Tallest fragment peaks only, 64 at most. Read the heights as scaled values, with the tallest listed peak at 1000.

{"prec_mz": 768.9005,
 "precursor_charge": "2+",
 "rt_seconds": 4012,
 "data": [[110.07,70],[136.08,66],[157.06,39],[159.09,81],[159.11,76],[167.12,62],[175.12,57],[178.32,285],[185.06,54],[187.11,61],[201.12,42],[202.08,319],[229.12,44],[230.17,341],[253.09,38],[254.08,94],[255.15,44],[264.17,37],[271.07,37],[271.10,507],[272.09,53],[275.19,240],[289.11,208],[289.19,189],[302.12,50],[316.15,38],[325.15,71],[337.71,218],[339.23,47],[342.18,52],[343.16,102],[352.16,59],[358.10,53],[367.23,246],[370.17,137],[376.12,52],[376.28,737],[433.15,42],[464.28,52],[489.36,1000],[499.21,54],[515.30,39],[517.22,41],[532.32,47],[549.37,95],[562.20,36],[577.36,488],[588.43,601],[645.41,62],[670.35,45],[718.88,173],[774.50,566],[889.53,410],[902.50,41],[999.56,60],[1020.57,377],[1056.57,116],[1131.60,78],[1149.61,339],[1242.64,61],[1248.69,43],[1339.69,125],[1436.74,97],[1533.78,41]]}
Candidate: SNSVEMDWVLK(tmt)
Confidence in the match: 99%
Mods: a TMT 6/10/11-plex tag on K11
Monoisotopic mass: 1535.7857 Da
Precursor error: +0.5 ppm
Bond coverage: 9 of 10
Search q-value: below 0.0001
Source protein: Heterogeneous nuclear ribonucleoprotein H2 (HNRNPH2, P55795)
Location: 88-98
Taxon: Homo sapiens
Observed mass: 1535.786 Da
Order not fixed by the main ion series: S1-N2
Peak identities:
159.09,imm. W
159.11,internal-SV-CO
185.06,b2-NH3
187.11,internal-SV
201.12,internal-VE-CO
202.08,b2
229.12,internal-VE
230.17,cleaved tag
271.10,b3-H2O
272.09,b3-NH3
289.11,b3
302.12,internal-DW
316.15,internal-SVE
358.10,internal-EMD-H2O
370.17,b4-H2O
376.12,internal-EMD
376.28,y1
433.15,internal-MDW
489.36,y2
499.21,b5-H2O
517.22,b5
588.43,y3
774.50,y4
889.53,y5
1020.57,y6
1131.60,y7-H2O
1149.61,y7
1248.69,y8

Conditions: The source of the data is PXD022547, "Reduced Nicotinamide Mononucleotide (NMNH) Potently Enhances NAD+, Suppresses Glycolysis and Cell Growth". organism=Homo sapiens. Conditions of this sample: material: cultured cells. The proteins underwent trypsin digestion. Data were collected with HCD fragmentation on Orbitrap Fusion Lumos.